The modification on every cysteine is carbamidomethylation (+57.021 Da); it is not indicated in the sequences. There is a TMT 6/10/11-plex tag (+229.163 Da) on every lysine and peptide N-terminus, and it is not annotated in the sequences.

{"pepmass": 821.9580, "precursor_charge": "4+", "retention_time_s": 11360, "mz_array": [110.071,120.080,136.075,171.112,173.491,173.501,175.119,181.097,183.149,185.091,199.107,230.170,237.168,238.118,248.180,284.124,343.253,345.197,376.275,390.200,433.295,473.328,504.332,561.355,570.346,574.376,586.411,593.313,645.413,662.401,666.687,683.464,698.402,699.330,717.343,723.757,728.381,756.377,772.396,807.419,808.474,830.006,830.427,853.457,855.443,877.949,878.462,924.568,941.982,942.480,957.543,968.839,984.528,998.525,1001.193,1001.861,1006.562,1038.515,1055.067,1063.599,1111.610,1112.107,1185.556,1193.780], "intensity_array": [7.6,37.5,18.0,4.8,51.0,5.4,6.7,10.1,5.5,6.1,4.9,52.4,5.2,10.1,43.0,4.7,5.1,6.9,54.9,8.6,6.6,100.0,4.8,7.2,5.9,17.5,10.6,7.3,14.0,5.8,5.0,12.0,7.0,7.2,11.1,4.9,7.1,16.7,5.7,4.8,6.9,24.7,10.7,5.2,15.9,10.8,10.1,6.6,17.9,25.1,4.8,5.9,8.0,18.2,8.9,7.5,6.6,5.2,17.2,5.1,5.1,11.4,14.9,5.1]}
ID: DFTYVSQDPKDQLLLGPTYATPK - 99%
Modifications: only the fixed ones | Formula: C143[13C]12H241N30[15N]3O44 | Bonds covered: 16 of 22 | Order not shown by the fragments: F2-T3, Q7-D8, P9-D11, G16-T18
Assignments: y1 (376.275), y2 (473.328), y2++ (237.168), y3 (574.376), y4 (645.413), y5 (808.474), y8 (1063.599), b1 (345.197), b3 (593.313), b4 (756.377), b5 (855.443), b6 (942.480), b8 (1185.556), b11++ (877.949), b12++ (941.982), b13++ (998.525), b14++ (1055.067), b15++ (1111.610), a4 (728.381), internal LG (171.112), internal PT-H2O (181.097), internal PT (199.107), internal DPK (570.346), internal QDPK (698.402), internal PKDQLL (924.568), immonium F (120.080), immonium Y (136.075), intact tag (230.170), b15++ isotope (1112.107)

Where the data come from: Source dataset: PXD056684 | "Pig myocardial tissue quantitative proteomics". Source organism: Sus scrofa domesticus. The sample: strain: Large White; material: myocardial tissue. The digest was prepared with trypsin. Recorded with HCD fragmentation (instrument: Orbitrap Fusion).